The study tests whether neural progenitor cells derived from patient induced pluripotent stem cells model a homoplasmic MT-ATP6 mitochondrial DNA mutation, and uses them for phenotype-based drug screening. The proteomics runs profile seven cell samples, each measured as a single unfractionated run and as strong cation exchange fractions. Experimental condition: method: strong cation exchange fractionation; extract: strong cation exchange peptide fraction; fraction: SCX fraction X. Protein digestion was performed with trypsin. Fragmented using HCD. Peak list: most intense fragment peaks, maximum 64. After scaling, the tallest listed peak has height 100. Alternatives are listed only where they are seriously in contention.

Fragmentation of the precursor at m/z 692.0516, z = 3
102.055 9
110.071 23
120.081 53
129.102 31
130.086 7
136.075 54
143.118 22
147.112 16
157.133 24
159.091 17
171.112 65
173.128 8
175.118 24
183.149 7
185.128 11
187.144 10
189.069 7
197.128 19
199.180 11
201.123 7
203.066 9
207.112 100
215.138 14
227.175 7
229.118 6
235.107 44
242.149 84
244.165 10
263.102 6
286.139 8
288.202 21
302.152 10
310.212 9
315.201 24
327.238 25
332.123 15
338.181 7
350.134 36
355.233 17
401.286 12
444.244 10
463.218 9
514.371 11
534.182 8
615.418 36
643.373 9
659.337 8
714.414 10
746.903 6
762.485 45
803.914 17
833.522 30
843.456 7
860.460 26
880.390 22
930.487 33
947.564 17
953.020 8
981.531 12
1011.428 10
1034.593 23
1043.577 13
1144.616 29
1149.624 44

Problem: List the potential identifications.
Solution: LGALLDSFITISEAAKEPAK
Posterior probability: 99%
Other candidates: none close

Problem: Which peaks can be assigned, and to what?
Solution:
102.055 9 immonium E
110.071 23 unknown
120.081 53 immonium F
129.102 31 y1-H2O
130.086 7 y1-NH3
136.075 54 unknown
143.118 22 a2
147.112 16 y1
157.133 24 unknown
159.091 17 unknown
171.112 65 b2
173.128 8 unknown
175.118 24 unknown
183.149 7 unknown
185.128 11 unknown
187.144 10 unknown
189.069 7 unknown
197.128 19 unknown
199.180 11 unknown
201.123 7 y2-NH3
203.066 9 unknown
207.112 100 unknown
215.138 14 unknown
227.175 7 unknown
229.118 6 unknown
235.107 44 unknown
242.149 84 b3
244.165 10 unknown
263.102 6 unknown
286.139 8 unknown
288.202 21 unknown
302.152 10 unknown
310.212 9 unknown
315.201 24 y3
327.238 25 a4
332.123 15 int DSF-H2O
338.181 7 unknown
350.134 36 int DSF
355.233 17 b4
401.286 12 unknown
444.244 10 y4
463.218 9 int LDSF
514.371 11 unknown
534.182 8 unknown
615.418 36 unknown
643.373 9 y6
659.337 8 unknown
714.414 10 y7
746.903 6 unknown
762.485 45 unknown
803.914 17 y15 2+
833.522 30 unknown
843.456 7 y8
860.460 26 y16 2+
880.390 22 unknown
930.487 33 y9
947.564 17 unknown
953.020 8 unknown
981.531 12 unknown
1011.428 10 unknown
1034.593 23 unknown
1043.577 13 y10
1144.616 29 y11
1149.624 44 unknown

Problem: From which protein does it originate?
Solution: Protein CUSTOS (CUSTOS, Q96C57), residues 90 to 109.

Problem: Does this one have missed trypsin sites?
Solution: No cut occurred after K16, so the count is 1.

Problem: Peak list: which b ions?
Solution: b2, b3 and b4.

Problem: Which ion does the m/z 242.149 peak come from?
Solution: The signal at m/z 242.149 corresponds to b3, namely the first 3 residues (LGA), charge 1+.